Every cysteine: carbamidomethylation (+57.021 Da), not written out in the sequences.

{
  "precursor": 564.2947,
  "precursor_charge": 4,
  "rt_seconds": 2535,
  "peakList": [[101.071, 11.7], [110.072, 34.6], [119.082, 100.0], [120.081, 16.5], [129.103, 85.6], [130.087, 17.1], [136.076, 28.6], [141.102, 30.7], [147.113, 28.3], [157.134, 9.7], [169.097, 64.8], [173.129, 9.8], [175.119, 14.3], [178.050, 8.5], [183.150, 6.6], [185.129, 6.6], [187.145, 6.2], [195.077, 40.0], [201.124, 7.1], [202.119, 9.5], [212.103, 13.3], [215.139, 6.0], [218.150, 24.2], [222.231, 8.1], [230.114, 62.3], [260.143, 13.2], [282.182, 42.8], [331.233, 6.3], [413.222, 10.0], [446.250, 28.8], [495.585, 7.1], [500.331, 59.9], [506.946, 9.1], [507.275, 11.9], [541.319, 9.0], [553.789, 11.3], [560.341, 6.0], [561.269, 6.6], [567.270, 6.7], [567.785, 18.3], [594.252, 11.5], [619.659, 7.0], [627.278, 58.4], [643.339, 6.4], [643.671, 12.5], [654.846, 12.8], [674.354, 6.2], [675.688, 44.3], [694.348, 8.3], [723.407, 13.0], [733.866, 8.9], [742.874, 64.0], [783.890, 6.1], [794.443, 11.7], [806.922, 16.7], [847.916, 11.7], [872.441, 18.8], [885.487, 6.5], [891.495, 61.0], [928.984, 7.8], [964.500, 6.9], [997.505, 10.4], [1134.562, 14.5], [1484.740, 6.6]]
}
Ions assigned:
m/z 101.071: imm Q
m/z 110.072: imm H
m/z 129.103: y1-H2O
m/z 130.087: y1-NH3
m/z 136.076: imm Y
m/z 141.102: PA-CO internal
m/z 147.113: y1
m/z 157.134: AI-CO internal
m/z 169.097: PA internal
m/z 185.129: AI internal
m/z 201.124: y2-NH3
m/z 202.119: a2
m/z 212.103: b2-H2O
m/z 218.150: y2
m/z 230.114: b2
m/z 260.143: MK internal
m/z 282.182: PAI internal
m/z 331.233: y3
m/z 413.222: PAIM internal
m/z 446.250: y8^2+
m/z 495.585: y13^3+
m/z 541.319: PAIMK internal
m/z 560.341: y5
m/z 561.269: PAYTQ internal
m/z 594.252: PTEEH internal
m/z 619.659: y16^3+
m/z 643.339: y17^3+
m/z 643.671: y17^3+ isotope
m/z 674.354: PAYTQI internal
m/z 675.688: y18^3+
m/z 694.348: y12^2+
m/z 723.407: y6
m/z 733.866: y13-H2O^2+
m/z 742.874: y13^2+
m/z 794.443: y7
m/z 806.922: y14^2+
m/z 847.916: b15^2+
m/z 872.441: y15^2+
m/z 891.495: y8
m/z 928.984: y16^2+
m/z 964.500: y17^2+
m/z 1484.740: y13
Top candidate: TQPAIMKPTEEHPAYTQIAK
Match confidence: confident, 99%
Modified residues: none
Formula: C100H160N26O31S
Precursor mass error: +1.5 ppm
Backbone bonds with an ion: 14 of 19
Taxon: Homo sapiens
Precursor neutral mass: 2253.150 Da

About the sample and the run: The sample was sourced from Homo sapiens. Experimental condition: material: bladder tissue; method: LC-MS/MS, Q Exactive HF. The spectra were recorded with HCD fragmentation.